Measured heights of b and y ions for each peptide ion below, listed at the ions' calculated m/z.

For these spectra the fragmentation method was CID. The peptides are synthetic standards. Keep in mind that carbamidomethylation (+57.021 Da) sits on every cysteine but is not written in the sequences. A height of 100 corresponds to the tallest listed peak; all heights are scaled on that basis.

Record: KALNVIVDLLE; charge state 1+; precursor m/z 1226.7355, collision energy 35
526.335 5 "b5"
639.419 12 "b6"
738.487 18 "b7"
853.514 28 "b8"
966.598 50 "b9"
1079.682 100 "b10"

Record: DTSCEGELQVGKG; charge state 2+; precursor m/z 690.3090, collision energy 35
204.134 3 "y2"
217.082 2 "b2"
261.156 46 "y3"
360.224 51 "y4"
464.145 4 "b4"
488.283 35 "y5"
538.756 11 "y10++"
582.272 39 "y11++"
593.187 18 "b5"
601.367 34 "y6"
632.796 6 "y12++"
650.209 7 "b6"
652.793 14 "b12++"
730.409 8 "y7"
779.251 34 "b7"
787.431 47 "y8"
892.335 40 "b8"
916.473 24 "y9"
1020.394 59 "b9"
1076.504 11 "y10"
1119.462 100 "b10"
1163.536 10 "y11"
1176.484 20 "b11"

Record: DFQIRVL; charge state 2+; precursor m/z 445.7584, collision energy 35
132.102 9 "y1"
231.170 20 "y2"
263.103 45 "b2"
314.711 45 "y5++"
330.677 2 "b5++"
380.211 26 "b6++"
387.271 63 "y3"
388.245 21 "y6++"
391.161 40 "b3"
500.355 98 "y4"
504.245 30 "b4"
628.414 100 "y5"
660.346 32 "b5"
759.415 45 "b6"

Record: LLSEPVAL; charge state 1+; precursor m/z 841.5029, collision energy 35
314.207 3 "b3"
399.260 100 "y4"
443.250 5 "b4"
528.303 6 "y5"
540.303 2 "b5"
615.335 17 "y6"
639.371 26 "b6"
710.408 73 "b7"
728.419 4 "y7"

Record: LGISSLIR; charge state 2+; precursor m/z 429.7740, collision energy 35
171.113 10 "b2"
175.119 6 "y1"
284.197 15 "b3"
288.203 11 "y2"
344.721 33 "y6++"
371.229 9 "b4"
373.232 2 "y7++"
401.287 13 "y3"
458.261 3 "b5"
488.319 32 "y4"
571.345 4 "b6"
575.351 100 "y5"
684.429 4 "b7"
688.435 28 "y6"
745.457 26 "y7"